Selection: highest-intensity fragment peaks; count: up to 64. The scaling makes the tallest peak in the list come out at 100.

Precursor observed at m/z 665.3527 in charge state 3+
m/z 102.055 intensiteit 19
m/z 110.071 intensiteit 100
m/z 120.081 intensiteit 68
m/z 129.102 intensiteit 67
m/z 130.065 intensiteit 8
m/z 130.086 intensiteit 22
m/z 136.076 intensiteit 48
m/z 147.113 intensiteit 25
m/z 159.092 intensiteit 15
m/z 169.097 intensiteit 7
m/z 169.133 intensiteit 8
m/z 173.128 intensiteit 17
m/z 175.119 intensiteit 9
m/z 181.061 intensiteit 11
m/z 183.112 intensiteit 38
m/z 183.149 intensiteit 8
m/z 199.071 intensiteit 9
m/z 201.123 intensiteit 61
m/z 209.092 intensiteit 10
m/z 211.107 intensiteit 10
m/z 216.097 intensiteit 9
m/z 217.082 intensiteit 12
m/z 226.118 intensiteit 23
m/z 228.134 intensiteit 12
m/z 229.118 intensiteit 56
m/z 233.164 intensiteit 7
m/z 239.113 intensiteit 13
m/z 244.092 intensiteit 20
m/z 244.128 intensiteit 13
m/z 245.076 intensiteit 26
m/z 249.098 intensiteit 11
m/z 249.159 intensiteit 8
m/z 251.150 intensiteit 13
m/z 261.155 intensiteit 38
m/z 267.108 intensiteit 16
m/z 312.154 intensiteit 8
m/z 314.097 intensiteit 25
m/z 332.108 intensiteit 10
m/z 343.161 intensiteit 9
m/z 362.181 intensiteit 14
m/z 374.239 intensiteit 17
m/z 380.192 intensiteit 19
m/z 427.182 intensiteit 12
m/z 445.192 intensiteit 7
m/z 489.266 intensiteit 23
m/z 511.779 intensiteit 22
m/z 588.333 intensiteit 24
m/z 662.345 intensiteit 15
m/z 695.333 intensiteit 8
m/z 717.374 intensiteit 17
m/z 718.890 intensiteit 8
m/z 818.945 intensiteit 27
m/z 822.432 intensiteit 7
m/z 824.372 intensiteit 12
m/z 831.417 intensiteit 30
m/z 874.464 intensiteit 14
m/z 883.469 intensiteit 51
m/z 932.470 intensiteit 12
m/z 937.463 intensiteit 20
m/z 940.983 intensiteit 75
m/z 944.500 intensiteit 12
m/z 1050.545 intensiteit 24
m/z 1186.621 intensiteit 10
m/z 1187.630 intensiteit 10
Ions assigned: 147.113 y1; 261.155 y2; 374.239 y3; 489.266 y4; 588.333 y5; 717.374 y6; 831.417 y7; 944.500 y8; 1186.621 y10; 662.345 y11 2+; 718.890 y12 2+; 818.945 y14 2+; 883.469 y15 2+; 940.983 y16 2+; 229.118 b2; 445.192 b4; 937.463 b8; 1050.545 b9; 129.102 y1-H2O; 130.086 y1-NH3; 244.128 y2-NH3; 874.464 y15-H2O 2+; 932.470 y16-NH3 2+; 211.107 b2-H2O; 427.182 b4-H2O; 201.123 a2; 199.071 ES-H2O internal; 216.097 NE-CO internal; 217.082 ES internal; 228.134 LN internal; 239.113 HE-CO internal; 244.092 NE internal; 245.076 DE internal; 249.098 HE-H2O internal; 251.150 LH internal; 267.108 HE internal; 314.097 DES-H2O internal; 332.108 DES internal; 343.161 NEV internal; 362.181 LHE-H2O internal; 380.192 LHE internal; 102.055 E immonium; 110.071 H immonium; 1187.630 y10 isotope
Leading candidate: IDESLLHELLNEVDLNK
Probability: 0.99
Formula: C87H144N22O31
Monoisotopic mass: 1993.0368 Da
Matched intensity: 75%
Cleavages seen: 16 of 16
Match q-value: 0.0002
Order taken from the database: none

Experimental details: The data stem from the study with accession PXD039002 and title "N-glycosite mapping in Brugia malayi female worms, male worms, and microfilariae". The sample analysed here came from Brugia malayi. Conditions of this sample: material: microfilariae; time: microfilariae; treatment: PNGase F deglycosylation in 18O water; extract: total tryptic peptides (no enrichment). The proteins were cleaved with trypsin. Instrument used: Q Exactive. Fragmentation used: HCD.